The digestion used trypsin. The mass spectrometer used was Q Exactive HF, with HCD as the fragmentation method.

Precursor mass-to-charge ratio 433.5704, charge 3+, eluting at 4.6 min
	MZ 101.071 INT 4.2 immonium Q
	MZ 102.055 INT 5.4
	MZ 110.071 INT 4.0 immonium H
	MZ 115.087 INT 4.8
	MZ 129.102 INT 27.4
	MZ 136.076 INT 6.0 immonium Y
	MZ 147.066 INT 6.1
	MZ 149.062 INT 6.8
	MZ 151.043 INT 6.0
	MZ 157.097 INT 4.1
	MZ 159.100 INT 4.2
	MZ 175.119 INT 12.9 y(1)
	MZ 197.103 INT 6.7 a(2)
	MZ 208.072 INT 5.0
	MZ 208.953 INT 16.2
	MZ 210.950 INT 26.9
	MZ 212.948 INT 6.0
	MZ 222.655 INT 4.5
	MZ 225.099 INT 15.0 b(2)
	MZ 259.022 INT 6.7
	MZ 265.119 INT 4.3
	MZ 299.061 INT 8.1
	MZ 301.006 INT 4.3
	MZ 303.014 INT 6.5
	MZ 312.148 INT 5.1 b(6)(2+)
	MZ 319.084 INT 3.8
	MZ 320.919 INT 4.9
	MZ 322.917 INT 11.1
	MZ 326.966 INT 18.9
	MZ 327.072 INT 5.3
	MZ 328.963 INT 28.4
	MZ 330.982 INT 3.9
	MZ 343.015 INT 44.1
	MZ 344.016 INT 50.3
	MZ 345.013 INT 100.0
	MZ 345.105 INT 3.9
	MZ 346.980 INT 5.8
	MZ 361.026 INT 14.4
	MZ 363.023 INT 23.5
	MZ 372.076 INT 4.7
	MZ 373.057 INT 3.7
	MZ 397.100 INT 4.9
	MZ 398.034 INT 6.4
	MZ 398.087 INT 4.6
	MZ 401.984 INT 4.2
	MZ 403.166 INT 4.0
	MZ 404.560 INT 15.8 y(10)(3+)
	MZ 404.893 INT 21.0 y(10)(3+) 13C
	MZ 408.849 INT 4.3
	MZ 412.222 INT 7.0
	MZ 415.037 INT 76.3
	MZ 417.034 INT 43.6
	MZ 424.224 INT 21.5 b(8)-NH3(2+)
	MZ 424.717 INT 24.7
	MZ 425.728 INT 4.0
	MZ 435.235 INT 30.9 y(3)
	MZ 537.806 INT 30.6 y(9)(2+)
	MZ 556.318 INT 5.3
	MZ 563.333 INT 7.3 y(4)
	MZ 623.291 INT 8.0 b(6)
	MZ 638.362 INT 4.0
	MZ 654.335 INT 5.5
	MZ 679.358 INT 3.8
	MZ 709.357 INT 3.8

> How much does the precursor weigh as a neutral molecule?
That works out to 1297.689 Da: (m/z − 1.00728) × 3.

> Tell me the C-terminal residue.
It is arginine (R).

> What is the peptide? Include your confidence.
SHGVNQLKPYR
Estimated probability: 0.98